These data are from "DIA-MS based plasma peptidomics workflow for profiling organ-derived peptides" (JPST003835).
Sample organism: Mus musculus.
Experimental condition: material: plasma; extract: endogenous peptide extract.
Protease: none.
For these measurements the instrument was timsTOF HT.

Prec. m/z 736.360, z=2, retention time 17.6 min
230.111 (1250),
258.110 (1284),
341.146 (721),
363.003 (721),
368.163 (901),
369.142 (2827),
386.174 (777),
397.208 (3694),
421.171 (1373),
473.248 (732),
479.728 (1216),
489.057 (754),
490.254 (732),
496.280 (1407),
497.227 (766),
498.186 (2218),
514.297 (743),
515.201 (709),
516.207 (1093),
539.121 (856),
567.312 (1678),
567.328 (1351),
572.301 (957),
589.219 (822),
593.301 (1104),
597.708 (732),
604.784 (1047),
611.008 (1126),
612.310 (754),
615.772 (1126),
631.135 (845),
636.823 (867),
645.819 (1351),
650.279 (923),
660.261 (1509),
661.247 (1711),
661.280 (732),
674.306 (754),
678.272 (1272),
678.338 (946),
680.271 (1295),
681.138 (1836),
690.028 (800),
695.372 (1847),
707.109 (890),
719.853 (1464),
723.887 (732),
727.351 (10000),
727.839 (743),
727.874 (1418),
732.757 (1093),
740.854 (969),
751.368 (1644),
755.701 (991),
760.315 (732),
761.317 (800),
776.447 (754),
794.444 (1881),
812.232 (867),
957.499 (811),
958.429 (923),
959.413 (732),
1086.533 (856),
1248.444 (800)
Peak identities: 230.111 -> a2, 258.110 -> b2, 368.163 -> b3-H2O, 369.142 -> b3-NH3, 386.174 -> b3, 397.208 -> y3, 421.171 -> QEY internal, 496.280 -> y4, 498.186 -> b4-NH3, 515.201 -> b4, 567.312 -> y5, 593.301 -> b10-H2O++, 636.823 -> b11-H2O++, 645.819 -> b11++, 650.279 -> a5, 660.261 -> b5-H2O, 661.247 -> b5-NH3, 678.272 -> b5, 678.338 -> y6-NH3, 695.372 -> y6, 727.351 -> p-H2O++, 727.839 -> p-NH3++, 760.315 -> b6-NH3, 794.444 -> y7, 957.499 -> y8, 958.429 -> b8-H2O, 959.413 -> b8-NH3, 1086.533 -> y9
Shortlist:
  QEQEYVQAVKSY, probability 99%
Mods: none | Chemical formula: C65H98N16O23 | Calculated monoisotopic mass: 1470.6991 Da | Explained intensity: 57% | Taxon: Mus musculus | Neutral mass: 1470.705 Da | Stretches of unproven order: Q1-E2, K10-S11